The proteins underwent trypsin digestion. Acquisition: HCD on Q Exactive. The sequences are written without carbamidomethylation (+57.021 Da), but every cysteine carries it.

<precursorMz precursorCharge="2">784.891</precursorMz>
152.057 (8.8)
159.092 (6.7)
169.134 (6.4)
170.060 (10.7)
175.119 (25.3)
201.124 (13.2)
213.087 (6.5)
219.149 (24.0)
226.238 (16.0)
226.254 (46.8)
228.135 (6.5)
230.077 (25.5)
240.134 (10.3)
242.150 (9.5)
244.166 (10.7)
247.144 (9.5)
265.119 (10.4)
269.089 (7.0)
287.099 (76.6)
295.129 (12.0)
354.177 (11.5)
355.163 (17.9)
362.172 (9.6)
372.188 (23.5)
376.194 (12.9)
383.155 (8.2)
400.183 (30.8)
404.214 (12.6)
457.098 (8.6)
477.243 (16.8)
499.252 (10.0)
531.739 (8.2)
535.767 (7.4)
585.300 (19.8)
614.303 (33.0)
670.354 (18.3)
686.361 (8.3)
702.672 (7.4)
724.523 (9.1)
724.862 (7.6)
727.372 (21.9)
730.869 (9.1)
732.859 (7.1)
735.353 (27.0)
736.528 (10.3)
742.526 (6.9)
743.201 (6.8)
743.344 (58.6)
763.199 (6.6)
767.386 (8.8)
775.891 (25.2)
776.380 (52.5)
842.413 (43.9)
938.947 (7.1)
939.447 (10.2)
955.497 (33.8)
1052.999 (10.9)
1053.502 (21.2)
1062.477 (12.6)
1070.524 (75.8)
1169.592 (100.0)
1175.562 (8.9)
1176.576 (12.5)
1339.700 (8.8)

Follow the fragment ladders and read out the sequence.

Taking the precursor at m/z 784.891 with its charge of 2+, we get a neutral mass of 1567.767 Da.

y series from the C-terminal end, starting value H2O + H+ (19.018):
y1 175.119: +156.101 = R
y3 376.194: +201.075 = a gap consistent with N + S
y4 477.243: +101.049 = T
y5 614.303: +137.060 = H
y6 743.344: +129.041 = E
y7 842.413: +99.069 = V
y8 955.497: +113.084 = L/I
y9 1070.524: +115.027 = D
y10 1169.592: +99.068 = V
y12 1339.700: +170.108 = a gap consistent with A + V, or G + L/I
Delta (MH+ - last y): 229.07 = a gap consistent with D + N

b-ion ladder, read starting at the N-terminus, from a single proton (1.007):
b2 230.077: +229.070 = a gap consistent with D + N
b3 287.099: +57.022 = G
b4 400.183: +113.084 = L/I
b5 499.252: +99.069 = V

Combined: [229.070 Da]GLVDLVEHT[201.075 Da]R. These steps give only the mass of each gap. L = Leu or Ile.

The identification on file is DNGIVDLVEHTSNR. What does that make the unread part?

The gap of 229.070 is DN, calculated 229.070.
The gap of 201.075 is SN, calculated 201.075.
The whole peptide comes to 1567.759 Da, against 1567.767 measured.

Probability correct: 99%
Peak labels: y1 175.119; b2 230.077; b3-H2O 269.089; b3 287.099; a4 372.188; y3 376.194; b4-NH3 383.155; b4 400.183; y4 477.243; b5 499.252; y9^2 535.767; y10^2 585.300; y5 614.303; y12^2 670.354; y6 743.344; precursor-NH3^2 776.380; y7 842.413; y8 955.497; y9-NH3 1053.502; y9 1070.524; y10 1169.592; b11-H2O 1175.562; y12 1339.700